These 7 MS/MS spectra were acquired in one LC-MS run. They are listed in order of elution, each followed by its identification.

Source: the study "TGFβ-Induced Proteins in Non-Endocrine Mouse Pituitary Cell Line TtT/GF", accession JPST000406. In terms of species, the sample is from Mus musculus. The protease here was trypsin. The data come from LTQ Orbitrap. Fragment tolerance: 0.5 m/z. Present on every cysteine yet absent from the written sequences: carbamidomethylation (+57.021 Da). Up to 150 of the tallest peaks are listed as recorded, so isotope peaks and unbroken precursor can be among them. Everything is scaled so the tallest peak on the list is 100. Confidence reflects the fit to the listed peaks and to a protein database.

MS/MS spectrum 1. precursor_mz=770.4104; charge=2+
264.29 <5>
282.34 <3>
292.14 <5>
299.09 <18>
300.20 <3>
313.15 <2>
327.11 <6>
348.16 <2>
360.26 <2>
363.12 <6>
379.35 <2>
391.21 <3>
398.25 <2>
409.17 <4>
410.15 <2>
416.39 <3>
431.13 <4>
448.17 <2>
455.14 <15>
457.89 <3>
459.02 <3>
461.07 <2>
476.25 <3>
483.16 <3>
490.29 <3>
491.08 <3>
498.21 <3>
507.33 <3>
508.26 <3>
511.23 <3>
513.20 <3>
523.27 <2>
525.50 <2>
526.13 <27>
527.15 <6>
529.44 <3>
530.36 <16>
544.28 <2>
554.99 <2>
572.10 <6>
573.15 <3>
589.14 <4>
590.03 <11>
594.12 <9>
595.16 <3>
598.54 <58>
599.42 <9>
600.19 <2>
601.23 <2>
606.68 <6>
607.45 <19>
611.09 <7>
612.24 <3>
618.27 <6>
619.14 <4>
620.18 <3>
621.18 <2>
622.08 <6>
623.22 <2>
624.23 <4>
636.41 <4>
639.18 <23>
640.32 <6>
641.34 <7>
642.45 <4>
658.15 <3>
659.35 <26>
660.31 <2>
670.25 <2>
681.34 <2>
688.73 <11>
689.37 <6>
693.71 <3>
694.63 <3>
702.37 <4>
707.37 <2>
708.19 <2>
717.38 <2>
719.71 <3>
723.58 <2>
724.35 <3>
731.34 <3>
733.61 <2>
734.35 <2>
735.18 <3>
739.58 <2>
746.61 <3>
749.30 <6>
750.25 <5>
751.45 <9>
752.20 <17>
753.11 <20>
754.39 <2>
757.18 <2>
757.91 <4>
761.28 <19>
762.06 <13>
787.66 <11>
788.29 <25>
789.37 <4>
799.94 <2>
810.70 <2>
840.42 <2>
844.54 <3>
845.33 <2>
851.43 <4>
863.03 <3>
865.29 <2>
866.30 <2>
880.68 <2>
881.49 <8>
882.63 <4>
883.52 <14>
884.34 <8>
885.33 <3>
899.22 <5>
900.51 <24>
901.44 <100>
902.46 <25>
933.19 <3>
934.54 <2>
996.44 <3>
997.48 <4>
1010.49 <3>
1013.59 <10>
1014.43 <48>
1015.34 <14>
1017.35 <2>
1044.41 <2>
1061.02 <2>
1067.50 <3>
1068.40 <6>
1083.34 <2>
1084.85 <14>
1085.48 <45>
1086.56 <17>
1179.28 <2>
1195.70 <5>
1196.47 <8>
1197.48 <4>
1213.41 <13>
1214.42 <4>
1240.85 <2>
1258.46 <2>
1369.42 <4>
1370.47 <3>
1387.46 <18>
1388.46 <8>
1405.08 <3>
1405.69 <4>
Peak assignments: y4 = 530.36, y5 = 659.35, y6 = 788.29, y7 = 901.44, y8 = 1014.43, y9 = 1085.48, y10 = 1213.41, y10²⁺ = 607.45, y11²⁺ = 688.73, b2 = 327.11, b3 = 455.14, b4 = 526.13, b5 = 639.18, b6 = 752.20, b7 = 881.49, b8 = 1010.49, b11 = 1387.46, y4-NH3 = 513.20, y8-H2O = 996.44, y8-NH3 = 997.48, y9-H2O = 1067.50, y10-H2O²⁺ = 598.54, b5-NH3 = 622.08, b6-H2O = 734.35, a2 = 299.09, a4 = 498.21, parent-H2O²⁺ = 761.28, b4 M+1 = 527.15, b5-NH3 M+1 = 623.22, b5 M+1 = 640.32, y5 M+1 = 660.31, y6 M+1 = 789.37, b7 M+1 = 882.63, y7 M+1 = 902.46, y8 M+1 = 1015.34, y9 M+1 = 1086.56, y10 M+1 = 1214.42, b11 M+1 = 1388.46
Leading candidate: YYQAILEENK[Label:13C(6)]EK[Label:13C(6)] - 99%
Formula: C57[13C]12H106N16O23 | Bond coverage: 9 of 11 | From protein: Tubulin--tyrosine ligase-like protein 12 (Ttll12, Q3UDE2) | Residues: 273-284 | Measured neutral mass: 1538.806 Da | Order taken from the database: N9-E11

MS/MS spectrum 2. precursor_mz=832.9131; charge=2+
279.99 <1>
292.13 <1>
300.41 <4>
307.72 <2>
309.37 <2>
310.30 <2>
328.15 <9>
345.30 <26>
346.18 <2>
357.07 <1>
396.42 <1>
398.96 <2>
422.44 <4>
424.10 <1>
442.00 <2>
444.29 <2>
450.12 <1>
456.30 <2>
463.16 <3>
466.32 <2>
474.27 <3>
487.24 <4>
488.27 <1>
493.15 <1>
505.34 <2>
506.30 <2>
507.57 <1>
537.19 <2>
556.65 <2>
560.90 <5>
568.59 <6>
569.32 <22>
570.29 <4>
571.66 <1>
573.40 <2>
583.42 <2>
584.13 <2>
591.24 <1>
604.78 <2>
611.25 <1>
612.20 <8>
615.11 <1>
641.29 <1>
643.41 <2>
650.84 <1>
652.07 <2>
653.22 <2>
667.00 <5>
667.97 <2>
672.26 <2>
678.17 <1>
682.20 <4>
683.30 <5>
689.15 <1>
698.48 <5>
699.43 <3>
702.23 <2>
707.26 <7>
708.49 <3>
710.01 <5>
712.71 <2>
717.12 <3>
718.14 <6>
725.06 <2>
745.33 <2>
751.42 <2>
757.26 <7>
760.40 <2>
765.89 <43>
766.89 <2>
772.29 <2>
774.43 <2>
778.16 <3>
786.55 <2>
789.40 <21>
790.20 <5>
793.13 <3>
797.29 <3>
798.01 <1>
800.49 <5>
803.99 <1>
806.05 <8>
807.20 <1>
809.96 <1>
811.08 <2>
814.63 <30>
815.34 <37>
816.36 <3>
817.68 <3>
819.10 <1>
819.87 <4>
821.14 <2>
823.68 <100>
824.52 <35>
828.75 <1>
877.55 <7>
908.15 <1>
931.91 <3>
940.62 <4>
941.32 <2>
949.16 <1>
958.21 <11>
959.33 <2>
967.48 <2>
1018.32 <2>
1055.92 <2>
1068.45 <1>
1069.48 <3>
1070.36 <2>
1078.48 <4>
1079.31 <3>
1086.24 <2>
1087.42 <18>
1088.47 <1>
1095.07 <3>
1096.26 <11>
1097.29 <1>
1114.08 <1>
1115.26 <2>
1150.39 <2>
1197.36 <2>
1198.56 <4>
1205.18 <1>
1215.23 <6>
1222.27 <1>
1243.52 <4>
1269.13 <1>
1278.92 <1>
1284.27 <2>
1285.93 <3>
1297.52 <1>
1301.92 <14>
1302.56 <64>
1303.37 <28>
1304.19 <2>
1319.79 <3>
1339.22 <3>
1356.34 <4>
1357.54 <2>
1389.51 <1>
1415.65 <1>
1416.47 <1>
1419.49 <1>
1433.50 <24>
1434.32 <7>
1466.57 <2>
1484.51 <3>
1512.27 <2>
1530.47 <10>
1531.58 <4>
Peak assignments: y4 = 569.32, y7 = 958.21, y8 = 1087.42, y10 = 1302.56, y11 = 1433.50, y12 = 1530.47, y12²⁺ = 765.89, b6 = 707.26, b9 = 1096.26, b10 = 1243.52, b12 = 1484.51, y8-H2O = 1069.48, b9-H2O = 1078.48, b3-H2O or b6-H2O²⁺ = 345.30, parent-H2O²⁺ = 823.68, y4 M+1 = 570.29, y7 M+1 = 959.33, y8 M+1 = 1088.47, b9 M+1 = 1097.29, y10 M+1 = 1303.37, y11 M+1 = 1434.32, y12 M+1 = 1531.58
Leading candidate: K[Label:13C(6)]PMSQEEMEFIQR[Label:13C(6)] - 99%
Formula: C58[13C]12H113N19O23S2 | Bond coverage: 8 of 12 | Measured neutral mass: 1663.812 Da | Order taken from the database: S4-Q5, E7-E9, I11-Q12

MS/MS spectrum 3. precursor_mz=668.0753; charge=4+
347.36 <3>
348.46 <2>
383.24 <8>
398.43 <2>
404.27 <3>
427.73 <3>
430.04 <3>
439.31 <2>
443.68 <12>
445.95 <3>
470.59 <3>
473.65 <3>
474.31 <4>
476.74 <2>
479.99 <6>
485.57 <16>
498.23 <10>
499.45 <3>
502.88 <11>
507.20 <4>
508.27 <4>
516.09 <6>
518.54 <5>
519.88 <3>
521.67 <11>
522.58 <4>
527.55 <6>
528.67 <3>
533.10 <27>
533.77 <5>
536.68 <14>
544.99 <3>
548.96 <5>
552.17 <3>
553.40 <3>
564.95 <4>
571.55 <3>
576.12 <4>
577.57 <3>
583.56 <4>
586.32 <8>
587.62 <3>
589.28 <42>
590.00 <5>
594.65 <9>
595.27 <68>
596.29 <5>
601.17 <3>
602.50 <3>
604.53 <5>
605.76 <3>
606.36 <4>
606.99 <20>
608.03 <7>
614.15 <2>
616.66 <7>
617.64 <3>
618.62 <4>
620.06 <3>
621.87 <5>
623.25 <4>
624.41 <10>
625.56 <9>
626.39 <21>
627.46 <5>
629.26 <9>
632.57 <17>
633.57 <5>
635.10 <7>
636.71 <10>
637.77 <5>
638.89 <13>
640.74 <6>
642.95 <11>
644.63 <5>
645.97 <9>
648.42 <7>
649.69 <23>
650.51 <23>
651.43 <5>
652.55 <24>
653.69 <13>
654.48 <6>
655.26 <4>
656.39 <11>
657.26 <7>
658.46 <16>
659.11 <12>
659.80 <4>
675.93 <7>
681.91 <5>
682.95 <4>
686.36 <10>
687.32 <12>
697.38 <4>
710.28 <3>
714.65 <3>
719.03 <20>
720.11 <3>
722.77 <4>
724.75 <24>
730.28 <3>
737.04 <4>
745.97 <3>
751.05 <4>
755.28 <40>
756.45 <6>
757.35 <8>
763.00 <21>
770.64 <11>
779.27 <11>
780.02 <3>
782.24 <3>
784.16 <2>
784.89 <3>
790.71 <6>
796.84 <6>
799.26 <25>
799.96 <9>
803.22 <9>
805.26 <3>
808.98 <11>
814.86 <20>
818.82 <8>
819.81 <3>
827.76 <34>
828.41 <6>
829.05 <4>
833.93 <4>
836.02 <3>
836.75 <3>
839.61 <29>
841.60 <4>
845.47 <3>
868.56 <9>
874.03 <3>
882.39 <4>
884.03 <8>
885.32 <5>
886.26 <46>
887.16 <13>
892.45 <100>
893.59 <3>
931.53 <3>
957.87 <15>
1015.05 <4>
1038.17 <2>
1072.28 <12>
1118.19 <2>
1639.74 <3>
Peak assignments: y3 = 383.24, y4 = 498.23, y5 = 626.39, y6 = 755.28, y7 = 886.26, y7²⁺ = 443.68, y9 = 1072.28, y9²⁺ = 536.68, b5 = 595.27, b13²⁺ = 799.26, b14²⁺ = 827.76, b15²⁺ = 892.45, b16²⁺ = 957.87, b18³⁺ = 724.75, b19³⁺ = 763.00, b14-H2O²⁺ = 818.82, b5 M+1 = 596.29, y5 M+1 = 627.46, y6 M+1 = 756.45, y7 M+1 = 887.16
Leading candidate: LLPHK[Label:13C(6)]PQLFQDNCGEMEQDTEK[Label:13C(6)] - 99%
Formula: C101[13C]12H177N31O39S2 | Bond coverage: 8 of 21 | From protein: Endonuclease domain-containing 1 protein (Endod1, Q8C522) | Residues: 257-278 | Measured neutral mass: 2668.272 Da | Order taken from the database: L1-K5, P6-C13, T20-K22

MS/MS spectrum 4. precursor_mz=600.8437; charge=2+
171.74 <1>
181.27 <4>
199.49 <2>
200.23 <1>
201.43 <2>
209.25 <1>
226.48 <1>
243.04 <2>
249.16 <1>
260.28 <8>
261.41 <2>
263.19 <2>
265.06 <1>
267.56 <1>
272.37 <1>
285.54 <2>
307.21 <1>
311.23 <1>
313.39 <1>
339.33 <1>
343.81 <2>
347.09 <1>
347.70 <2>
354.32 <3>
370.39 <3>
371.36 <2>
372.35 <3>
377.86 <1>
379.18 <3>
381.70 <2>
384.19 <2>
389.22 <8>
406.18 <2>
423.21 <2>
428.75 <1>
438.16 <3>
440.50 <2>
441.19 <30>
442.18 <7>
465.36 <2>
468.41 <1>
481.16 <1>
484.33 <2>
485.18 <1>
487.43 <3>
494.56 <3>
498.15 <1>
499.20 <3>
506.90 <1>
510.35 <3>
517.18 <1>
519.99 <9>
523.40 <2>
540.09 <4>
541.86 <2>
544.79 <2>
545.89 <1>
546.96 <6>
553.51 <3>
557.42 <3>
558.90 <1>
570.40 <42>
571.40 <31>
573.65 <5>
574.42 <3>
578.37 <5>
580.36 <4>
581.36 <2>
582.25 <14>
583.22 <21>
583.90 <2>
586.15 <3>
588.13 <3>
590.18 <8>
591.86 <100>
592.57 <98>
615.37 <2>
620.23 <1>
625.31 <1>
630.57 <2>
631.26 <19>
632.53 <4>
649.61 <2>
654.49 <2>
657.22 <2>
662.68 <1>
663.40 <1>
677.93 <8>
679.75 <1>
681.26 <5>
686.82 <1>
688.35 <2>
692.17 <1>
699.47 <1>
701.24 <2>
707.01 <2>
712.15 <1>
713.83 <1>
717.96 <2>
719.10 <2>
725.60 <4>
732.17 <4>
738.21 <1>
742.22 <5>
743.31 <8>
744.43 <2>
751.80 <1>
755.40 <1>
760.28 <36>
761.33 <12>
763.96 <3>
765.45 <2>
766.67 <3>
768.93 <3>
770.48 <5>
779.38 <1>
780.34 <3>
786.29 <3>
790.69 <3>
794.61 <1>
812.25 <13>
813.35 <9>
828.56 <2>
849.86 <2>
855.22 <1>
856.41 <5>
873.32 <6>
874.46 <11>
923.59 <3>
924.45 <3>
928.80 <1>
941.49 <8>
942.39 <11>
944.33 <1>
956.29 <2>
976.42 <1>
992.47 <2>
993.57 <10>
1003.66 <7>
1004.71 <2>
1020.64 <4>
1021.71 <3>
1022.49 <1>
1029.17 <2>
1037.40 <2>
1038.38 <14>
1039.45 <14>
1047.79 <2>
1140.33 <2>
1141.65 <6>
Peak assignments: y3 = 441.19, y4 = 570.40, y6 = 812.25, y7 = 941.49, y8 = 1038.38, y8²⁺ = 519.99, b3 = 389.22, b5 = 631.26, b6 = 760.28, b7 = 873.32, y5-H2O = 681.26, y7-NH3 = 924.45, b6-H2O = 742.22, b6-NH3 = 743.31, b7-NH3 = 856.41, parent-H2O²⁺ = 591.86, parent-NH3²⁺ = 592.57, y3 M+1 = 442.18, b6-NH3 M+1 = 744.43, b6 M+1 = 761.33
Leading candidate: R[Label:13C(6)]PELEEIFR[Label:13C(6)] - 99%
Formula: C41[13C]12H85N15O16 | Bond coverage: 6 of 8 | From protein: 1-phosphatidylinositol 4,5-bisphosphate phosphodiesterase delta-3 (Plcd3, Q8K2J0) | Residues: 249-257 | Measured neutral mass: 1199.673 Da | Order taken from the database: L4-E5, F8-R9

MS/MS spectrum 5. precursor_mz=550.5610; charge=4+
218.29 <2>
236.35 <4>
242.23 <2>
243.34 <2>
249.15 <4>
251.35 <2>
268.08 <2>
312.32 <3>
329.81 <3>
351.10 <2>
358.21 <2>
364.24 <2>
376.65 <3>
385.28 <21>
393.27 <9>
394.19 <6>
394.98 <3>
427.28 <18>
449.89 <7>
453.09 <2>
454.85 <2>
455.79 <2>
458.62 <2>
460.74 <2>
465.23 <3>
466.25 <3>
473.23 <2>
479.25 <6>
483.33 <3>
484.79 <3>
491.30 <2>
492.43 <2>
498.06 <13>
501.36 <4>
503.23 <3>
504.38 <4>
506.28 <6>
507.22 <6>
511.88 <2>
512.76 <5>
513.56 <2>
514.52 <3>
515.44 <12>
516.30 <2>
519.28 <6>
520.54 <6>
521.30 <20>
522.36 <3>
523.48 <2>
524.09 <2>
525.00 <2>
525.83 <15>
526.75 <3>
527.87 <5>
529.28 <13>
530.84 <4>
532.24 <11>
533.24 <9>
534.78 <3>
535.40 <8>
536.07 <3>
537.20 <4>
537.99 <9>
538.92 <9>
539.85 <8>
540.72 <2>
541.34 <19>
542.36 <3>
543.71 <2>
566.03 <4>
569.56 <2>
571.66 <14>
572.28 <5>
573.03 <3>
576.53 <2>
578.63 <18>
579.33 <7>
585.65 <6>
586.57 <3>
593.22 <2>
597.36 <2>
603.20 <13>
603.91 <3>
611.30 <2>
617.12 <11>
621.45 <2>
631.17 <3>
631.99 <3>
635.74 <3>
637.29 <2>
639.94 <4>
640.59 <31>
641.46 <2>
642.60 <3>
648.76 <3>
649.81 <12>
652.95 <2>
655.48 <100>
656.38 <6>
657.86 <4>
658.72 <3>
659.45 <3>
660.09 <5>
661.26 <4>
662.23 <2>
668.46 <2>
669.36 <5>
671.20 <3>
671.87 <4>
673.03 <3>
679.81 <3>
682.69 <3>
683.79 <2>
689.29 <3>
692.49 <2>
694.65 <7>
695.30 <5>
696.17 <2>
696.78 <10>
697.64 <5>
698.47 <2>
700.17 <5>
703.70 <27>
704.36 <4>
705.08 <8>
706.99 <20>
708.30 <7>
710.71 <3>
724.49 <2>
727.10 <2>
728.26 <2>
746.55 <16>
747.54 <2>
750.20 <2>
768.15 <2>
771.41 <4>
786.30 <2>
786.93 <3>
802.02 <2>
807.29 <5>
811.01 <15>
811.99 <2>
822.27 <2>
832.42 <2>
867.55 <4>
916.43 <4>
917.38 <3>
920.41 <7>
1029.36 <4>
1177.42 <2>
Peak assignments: y3 = 393.27, y4 = 521.30, y8²⁺ = 515.44, y9²⁺ = 571.66, y10²⁺ = 640.59, y10³⁺ = 427.28, y11²⁺ = 696.78, y12²⁺ = 746.55, y12³⁺ = 498.06, y13²⁺ = 811.01, y13³⁺ = 541.34, y15³⁺ = 617.12, y16³⁺ = 655.48, b3 = 351.10, b5 = 579.33, b6 = 708.30, b8 = 920.41, b9²⁺ = 529.28, b12²⁺ = 706.99, b15³⁺ = 603.20, y4 M+1 = 522.36
Leading candidate: TK[Label:13C(6)]DDLEVIHLIEEHQLVR[Label:13C(6)] - 99%
Formula: C84[13C]12H159N27O31 | Bond coverage: 11 of 17 | From protein: RNA-binding protein Ro60 (RO60, O08848) | Residues: 238-255 | Measured neutral mass: 2198.215 Da | Order taken from the database: T1-K2, D4-L5, I11-E12, E13-H14, L16-R18

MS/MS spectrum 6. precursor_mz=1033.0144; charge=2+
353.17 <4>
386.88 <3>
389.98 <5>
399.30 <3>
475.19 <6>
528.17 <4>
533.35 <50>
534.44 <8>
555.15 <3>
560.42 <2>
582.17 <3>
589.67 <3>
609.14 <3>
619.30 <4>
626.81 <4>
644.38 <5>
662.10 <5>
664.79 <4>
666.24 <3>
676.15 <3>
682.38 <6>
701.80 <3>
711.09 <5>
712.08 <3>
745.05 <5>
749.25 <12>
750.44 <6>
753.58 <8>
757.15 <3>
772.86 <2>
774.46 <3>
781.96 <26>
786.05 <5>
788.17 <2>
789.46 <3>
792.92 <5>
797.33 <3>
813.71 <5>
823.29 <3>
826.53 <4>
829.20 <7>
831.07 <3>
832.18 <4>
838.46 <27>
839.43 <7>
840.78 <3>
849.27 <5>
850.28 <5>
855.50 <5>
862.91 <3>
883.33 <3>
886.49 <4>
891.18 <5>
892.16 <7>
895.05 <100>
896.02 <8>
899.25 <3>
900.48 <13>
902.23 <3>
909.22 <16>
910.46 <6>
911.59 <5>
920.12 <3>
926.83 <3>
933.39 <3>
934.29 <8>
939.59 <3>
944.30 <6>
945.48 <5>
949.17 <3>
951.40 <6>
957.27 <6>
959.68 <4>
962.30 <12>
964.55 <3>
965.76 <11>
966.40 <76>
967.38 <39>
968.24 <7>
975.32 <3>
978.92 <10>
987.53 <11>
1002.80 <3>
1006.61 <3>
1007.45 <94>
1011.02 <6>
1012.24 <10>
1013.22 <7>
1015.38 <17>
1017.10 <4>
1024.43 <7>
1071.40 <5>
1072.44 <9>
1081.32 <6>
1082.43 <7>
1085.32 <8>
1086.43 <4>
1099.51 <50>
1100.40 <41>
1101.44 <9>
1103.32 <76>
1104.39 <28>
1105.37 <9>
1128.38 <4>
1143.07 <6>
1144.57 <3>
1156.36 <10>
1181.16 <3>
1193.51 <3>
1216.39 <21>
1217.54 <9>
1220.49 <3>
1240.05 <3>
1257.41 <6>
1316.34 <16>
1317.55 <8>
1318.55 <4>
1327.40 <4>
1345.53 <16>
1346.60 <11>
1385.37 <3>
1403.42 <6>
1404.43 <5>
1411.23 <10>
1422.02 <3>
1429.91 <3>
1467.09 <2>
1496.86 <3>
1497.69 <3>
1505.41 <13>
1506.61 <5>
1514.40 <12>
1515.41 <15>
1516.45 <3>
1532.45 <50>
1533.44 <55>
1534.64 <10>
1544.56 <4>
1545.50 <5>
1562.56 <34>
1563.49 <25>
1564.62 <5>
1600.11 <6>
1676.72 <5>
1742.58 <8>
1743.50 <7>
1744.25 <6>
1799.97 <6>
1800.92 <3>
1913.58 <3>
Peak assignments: y5 = 533.35, y6 = 662.10, y7 = 749.25, y8 = 909.22, y9 = 966.40, y10 = 1103.32, y11 = 1216.39, y12 = 1345.53, y13 = 1505.41, y13²⁺ = 753.58, y14 = 1562.56, y14²⁺ = 781.96, y15²⁺ = 838.46, y16²⁺ = 895.05, b3 = 389.98, b7 = 849.27, b8 = 962.30, b9 = 1099.51, b10 = 1156.36, b11 = 1316.34, b12 = 1403.42, b13 = 1532.45, b15 = 1742.58, b16²⁺ = 900.48, y10-H2O = 1085.32, y14-H2O = 1544.56, y14-NH3 = 1545.50, b8-H2O = 944.30, b9-H2O = 1081.32, b12-H2O = 1385.37, b13-H2O = 1514.40, a8 = 934.29, y5 M+1 = 534.44, y7 M+1 = 750.44, b8-H2O M+1 = 945.48, y9 M+1 = 967.38, b9 M+1 = 1100.40, y10 M+1 = 1104.39, y11 M+1 = 1217.54, y12 M+1 = 1346.60, b12 M+1 = 1404.43, y13 M+1 = 1506.61, b13 M+1 = 1533.44, y14 M+1 = 1563.49, b15 M+1 = 1743.50
Leading candidate: FELLGCELHGCSEPLGLK[Label:13C(6)] - 99%
Formula: C84[13C]6H143N23O28S2 | Bond coverage: 14 of 17 | From protein: Lactadherin (Mfge8, P21956) | Residues: 298-315 | Measured neutral mass: 2064.014 Da | Order taken from the database: F1-E2, P14-L15, L17-K18

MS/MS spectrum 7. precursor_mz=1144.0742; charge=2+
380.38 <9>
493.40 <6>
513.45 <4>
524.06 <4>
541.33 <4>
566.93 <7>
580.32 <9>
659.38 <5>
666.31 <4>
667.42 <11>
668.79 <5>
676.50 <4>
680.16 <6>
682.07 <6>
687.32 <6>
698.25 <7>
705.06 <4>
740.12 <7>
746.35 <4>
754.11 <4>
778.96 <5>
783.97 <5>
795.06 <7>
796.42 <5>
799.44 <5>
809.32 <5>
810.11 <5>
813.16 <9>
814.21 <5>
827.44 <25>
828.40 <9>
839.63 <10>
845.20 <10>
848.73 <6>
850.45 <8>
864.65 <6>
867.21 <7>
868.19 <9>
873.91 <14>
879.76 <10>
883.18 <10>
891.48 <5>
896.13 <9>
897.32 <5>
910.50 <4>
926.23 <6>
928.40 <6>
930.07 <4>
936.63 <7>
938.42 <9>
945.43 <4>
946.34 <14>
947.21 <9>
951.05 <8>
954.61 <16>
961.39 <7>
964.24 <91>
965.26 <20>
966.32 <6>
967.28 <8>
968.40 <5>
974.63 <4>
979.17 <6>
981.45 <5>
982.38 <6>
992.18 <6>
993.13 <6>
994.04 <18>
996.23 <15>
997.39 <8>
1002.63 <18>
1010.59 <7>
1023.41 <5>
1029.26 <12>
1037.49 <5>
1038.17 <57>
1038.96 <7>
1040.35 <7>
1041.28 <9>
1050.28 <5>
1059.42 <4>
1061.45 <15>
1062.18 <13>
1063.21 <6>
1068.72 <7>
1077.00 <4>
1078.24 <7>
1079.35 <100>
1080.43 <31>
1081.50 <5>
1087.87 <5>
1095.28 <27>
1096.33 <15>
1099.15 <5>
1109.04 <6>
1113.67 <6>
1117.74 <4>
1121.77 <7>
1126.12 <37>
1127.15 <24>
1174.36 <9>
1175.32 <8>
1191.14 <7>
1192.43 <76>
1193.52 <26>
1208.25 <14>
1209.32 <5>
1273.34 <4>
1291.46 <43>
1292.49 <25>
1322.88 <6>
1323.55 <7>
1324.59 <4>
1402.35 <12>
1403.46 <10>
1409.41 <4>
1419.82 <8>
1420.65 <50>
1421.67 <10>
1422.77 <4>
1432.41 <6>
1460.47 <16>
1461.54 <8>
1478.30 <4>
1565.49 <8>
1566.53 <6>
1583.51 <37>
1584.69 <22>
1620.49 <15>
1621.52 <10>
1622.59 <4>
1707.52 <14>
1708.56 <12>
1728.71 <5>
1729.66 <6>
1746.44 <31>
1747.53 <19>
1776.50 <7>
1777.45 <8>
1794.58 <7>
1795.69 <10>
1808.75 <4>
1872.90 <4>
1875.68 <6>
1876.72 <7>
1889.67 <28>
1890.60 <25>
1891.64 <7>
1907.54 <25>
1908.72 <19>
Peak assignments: y8 = 964.24, y9 = 1079.35, y10 = 1192.43, y11 = 1291.46, y12 = 1420.65, y13 = 1583.51, y14 = 1746.44, y14²⁺ = 873.91, y15 = 1875.68, y15²⁺ = 938.42, y17²⁺ = 1038.17, b7 = 867.21, b8 = 996.23, b9 = 1095.28, b11 = 1323.55, b12 = 1460.47, b13 = 1620.49, b14 = 1707.52, b15 = 1794.58, b16 = 1907.54, y8-H2O = 946.34, y10-H2O = 1174.36, y13-H2O = 1565.49, y14-H2O = 1728.71, y14-NH3 = 1729.66, b5-NH3 = 524.06, b8-NH3 = 979.17, b15-H2O = 1776.50, b16-H2O = 1889.67, y8-H2O M+1 = 947.21, y8 M+1 = 965.26, b8 M+1 = 997.39, y9 M+1 = 1080.43, b9 M+1 = 1096.33, y10 M+1 = 1193.52, y11 M+1 = 1292.49, b11 M+1 = 1324.59, y12 M+1 = 1421.67, b12 M+1 = 1461.54, y13 M+1 = 1584.69, b13 M+1 = 1621.52, b14 M+1 = 1708.56, y14 M+1 = 1747.53, b15-H2O M+1 = 1777.45, b15 M+1 = 1795.69, y15 M+1 = 1876.72, b16 M+1 = 1908.72
Leading candidate: LVAQEYYEVLDHCSSILNK[Label:13C(6)] - 99%
Formula: C95[13C]6H157N25O33S | Bond coverage: 14 of 18 | From protein: AH receptor-interacting protein (Aip, O08915) | Residues: 242-260 | Measured neutral mass: 2286.134 Da | Order taken from the database: L1-V2, A3-Q4, L17-K19